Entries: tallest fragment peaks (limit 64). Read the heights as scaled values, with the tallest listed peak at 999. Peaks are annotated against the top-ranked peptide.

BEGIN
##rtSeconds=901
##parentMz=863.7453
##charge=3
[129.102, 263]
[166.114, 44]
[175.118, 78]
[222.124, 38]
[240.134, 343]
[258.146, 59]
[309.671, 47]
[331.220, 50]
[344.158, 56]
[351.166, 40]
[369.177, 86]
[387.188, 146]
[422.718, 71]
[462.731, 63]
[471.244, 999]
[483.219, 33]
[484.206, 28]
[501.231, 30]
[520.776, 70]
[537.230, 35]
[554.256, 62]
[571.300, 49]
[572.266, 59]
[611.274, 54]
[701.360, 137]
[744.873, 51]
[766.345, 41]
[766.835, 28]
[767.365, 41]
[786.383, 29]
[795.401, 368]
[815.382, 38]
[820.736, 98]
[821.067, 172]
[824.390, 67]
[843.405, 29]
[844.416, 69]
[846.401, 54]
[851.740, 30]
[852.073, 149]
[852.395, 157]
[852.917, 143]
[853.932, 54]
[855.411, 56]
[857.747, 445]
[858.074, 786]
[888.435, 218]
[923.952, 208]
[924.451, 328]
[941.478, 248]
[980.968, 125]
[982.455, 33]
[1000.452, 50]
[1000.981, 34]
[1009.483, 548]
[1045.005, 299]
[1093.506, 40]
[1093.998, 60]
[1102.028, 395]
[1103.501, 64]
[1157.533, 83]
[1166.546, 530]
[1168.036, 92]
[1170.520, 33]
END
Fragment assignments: 175.118 is y1 +R; 331.220 is y2 +R; 166.114 is y2(2+); 309.671 is y5(2+) +SAE; 844.416 is y7 +PE; 422.718 is y7(2+); 941.478 is y8 +P; 471.244 is y8(2+); 520.776 is y9(2+) +V; 571.300 is y10(2+) +T; 701.360 is y12(2+) +PY; 744.873 is y13(2+) +S; 795.401 is y14(2+) +T; 852.917 is y15(2+) +D; 888.435 is y16(2+) +A; 923.952 is y17(2+) +A; 980.968 is y18(2+) +N; 1009.483 is y19(2+) +G; 1045.005 is y20(2+) +A; 1102.028 is y21(2+) +N; 1166.546 is y22(2+) +E; 820.736 is y23(3+) +K; 258.146 is b2 +EK; 387.188 is b3 +E; 501.231 is b4 +N; 572.266 is b5 +A; 1000.452 is b10; 222.124 is y3-NH3(2+); 924.451 is y8-NH3; 462.731 is y8-NH3(2+); 786.383 is y14-H2O(2+); 1000.981 is y19-NH3(2+); 1093.506 is y21-NH3(2+); 1157.533 is y22-H2O(2+); 240.134 is b2-H2O; 369.177 is b3-H2O; 483.219 is b4-H2O; 484.206 is b4-NH3; 554.256 is b5-H2O; 611.274 is b6-H2O; 1170.520 is b12-H2O; 766.345 is b15-H2O(2+); 766.835 is b15-NH3(2+); 857.747 is p-H2O(3+); 858.074 is p-NH3(3+); 821.067 is y23(3+) isotope
Candidate: EKENAGNAADTSPYTVPPESAERR
Probability correct: 99%
Alternatives: none in contention
Theoretical neutral mass: 2588.2103 Da | Precursor mass error: +1.5 ppm | Matched intensity: 86% | Protein's organism: Akkermansia muciniphila | Precursor neutral mass: 2588.214 Da

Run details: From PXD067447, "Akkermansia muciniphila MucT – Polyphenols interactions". Species sampled: Akkermansia muciniphila ATCC BAA-835. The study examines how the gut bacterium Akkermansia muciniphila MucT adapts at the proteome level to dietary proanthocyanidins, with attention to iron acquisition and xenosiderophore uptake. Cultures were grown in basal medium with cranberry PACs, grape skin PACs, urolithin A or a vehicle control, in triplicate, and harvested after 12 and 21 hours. The protease here was trypsin. Fragmentation by HCD; spectra measured on Orbitrap Exploris 480.